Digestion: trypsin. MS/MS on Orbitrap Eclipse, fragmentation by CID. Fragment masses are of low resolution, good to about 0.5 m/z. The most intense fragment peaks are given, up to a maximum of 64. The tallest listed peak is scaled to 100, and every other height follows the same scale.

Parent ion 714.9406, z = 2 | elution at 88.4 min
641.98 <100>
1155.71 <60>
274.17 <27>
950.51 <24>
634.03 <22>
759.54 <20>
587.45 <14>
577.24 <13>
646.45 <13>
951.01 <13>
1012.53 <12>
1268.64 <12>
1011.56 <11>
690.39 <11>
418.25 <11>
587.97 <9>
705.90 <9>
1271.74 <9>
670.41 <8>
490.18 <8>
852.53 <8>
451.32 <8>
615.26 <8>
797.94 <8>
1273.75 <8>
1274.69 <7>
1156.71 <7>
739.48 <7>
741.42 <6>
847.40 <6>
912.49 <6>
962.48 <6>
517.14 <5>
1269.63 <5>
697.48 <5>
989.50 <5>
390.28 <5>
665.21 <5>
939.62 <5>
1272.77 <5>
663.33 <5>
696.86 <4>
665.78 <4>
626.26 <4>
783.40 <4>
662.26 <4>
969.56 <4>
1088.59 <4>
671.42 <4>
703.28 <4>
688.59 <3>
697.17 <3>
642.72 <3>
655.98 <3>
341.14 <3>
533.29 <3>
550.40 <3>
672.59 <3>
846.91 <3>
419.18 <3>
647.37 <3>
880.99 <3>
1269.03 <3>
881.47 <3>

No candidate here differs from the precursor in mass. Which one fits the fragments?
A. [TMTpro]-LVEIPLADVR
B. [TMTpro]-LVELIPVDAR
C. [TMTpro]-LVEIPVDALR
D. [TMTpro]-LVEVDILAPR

A - [TMTpro]-LVEIPLADVR. Matched b and y ions by option: 11 for A, 9 for B, 8 for C and 6 for D.

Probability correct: 99%
Labelled peaks: 274.17 = y2+ | 390.28 = a1+ | 418.25 = b1+ | 419.18 = b1+ iso1 | 646.45 = b3+ | 647.37 = b3+ iso1 | 670.41 = y6+ | 671.42 = y6+ iso1 | 705.90 = precursor-H2O++ | 741.42 = b4-H2O+ | 759.54 = b4+ | 783.40 = y7+ | 912.49 = y8+ | 969.56 = b6+ | 1011.56 = y9+ | 1155.71 = b8+ | 1156.71 = b8+ iso1